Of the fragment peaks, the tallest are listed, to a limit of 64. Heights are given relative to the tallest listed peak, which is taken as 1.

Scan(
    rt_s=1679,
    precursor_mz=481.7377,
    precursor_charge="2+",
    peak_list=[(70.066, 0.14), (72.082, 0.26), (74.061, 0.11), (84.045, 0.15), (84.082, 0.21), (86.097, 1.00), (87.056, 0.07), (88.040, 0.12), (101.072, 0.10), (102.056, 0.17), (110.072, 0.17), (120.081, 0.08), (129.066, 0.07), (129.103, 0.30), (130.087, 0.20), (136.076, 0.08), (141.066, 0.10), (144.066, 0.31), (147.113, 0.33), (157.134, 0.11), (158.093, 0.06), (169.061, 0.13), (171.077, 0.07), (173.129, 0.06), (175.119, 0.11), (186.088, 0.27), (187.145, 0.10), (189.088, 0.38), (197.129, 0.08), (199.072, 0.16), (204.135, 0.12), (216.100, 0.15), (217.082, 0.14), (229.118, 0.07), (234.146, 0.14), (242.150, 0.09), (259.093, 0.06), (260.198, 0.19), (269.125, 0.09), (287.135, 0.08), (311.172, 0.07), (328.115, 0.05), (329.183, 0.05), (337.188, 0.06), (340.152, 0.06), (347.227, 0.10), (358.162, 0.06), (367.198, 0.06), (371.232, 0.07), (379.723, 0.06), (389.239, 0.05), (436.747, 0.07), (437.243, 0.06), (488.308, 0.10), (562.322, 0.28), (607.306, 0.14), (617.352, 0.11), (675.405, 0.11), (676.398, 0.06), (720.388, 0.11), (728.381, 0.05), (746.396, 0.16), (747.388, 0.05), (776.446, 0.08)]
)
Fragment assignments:
72.082,imm. V
74.061,imm. T
84.045,imm. E-H2O
84.082,imm. K-NH3
86.097,imm. L/I
88.040,a1
102.056,imm. E
129.103,y1-H2O
130.087,y1-NH3
147.113,y1
189.088,a2
199.072,b2-H2O
217.082,b2
260.198,y2
328.115,b3-H2O
340.152,int. EEV-H2O
358.162,int. EEV
371.232,y3-H2O
389.239,y3
488.308,y4
617.352,y5
728.381,y6-H2O
746.396,y6
Matches:
1. DTEEVELK - 99%
PTMs: none
Precursor mass error: +0.5 ppm
Bonds covered: 6 of 7
Protein: Translocation protein SEC63 homolog (SEC63, Q9UGP8)
Neutral mass: 961.461 Da
Order not shown by the fragments: D1-T2

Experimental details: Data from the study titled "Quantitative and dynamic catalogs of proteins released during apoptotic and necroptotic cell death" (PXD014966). Sample species: Homo sapiens. Recorded for this sample: time: 1 h; method: label-free. Cleaved with trypsin. Fragmentation mode: HCD.